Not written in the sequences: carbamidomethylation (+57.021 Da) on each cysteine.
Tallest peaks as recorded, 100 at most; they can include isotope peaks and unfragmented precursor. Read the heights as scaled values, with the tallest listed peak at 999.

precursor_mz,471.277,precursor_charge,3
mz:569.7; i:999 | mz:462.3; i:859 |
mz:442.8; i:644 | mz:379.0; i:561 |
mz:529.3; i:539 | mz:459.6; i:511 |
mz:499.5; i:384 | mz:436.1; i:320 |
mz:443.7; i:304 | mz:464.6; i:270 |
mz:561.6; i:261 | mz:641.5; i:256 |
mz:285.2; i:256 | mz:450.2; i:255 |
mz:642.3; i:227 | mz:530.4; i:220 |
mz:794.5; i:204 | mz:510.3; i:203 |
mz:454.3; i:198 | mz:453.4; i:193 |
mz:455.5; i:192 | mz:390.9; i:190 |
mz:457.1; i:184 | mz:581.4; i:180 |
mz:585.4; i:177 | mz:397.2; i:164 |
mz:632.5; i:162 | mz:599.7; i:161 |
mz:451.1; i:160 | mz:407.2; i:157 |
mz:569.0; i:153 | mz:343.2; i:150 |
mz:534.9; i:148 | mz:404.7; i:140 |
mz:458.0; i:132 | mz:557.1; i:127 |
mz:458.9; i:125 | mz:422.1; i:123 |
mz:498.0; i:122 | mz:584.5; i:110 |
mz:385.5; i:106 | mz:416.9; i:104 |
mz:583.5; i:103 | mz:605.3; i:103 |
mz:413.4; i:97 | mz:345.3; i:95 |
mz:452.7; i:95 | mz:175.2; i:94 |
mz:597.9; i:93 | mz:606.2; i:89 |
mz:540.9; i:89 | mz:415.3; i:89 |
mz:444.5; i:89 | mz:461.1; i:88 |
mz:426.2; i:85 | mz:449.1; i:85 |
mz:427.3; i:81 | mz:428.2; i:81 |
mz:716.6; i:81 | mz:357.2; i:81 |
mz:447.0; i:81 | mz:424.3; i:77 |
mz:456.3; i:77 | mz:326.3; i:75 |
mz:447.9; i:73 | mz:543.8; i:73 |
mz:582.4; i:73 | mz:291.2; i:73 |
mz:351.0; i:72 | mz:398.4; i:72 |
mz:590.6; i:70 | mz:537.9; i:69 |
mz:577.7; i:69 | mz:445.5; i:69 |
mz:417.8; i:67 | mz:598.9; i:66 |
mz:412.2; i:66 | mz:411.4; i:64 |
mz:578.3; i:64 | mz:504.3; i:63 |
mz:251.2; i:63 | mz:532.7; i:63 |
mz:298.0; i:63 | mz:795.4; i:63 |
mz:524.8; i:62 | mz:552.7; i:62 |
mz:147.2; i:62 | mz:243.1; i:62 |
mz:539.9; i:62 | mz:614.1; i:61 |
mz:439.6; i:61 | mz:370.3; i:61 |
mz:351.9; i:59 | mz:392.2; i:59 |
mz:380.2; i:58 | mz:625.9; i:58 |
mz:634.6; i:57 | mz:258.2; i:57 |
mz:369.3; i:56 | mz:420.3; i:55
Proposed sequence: EIEAVINSLPAKK
Match confidence: about even
Could also be: none close
Neutral mass: 1410.809 Da
Assignments:
mz,ion
147.2,y1
243.1,b2
379.0,y7^2+
385.5,b7^2+
436.1,y8^2+
569.7,b11^2+
585.4,y11^2+

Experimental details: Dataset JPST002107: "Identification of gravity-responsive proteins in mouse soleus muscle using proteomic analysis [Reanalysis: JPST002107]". The sample derives from Mus musculus. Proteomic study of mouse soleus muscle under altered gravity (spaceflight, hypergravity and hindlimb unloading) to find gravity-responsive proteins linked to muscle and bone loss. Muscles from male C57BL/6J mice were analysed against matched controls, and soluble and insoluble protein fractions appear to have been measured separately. Recorded for this sample: strain: C57BL/6J; material: soleus muscle; treatment: hypergravity. The protease used was trypsin. Instrument used: LTQ Orbitrap Elite. The fragment scans are low resolution (about ±0.5 m/z).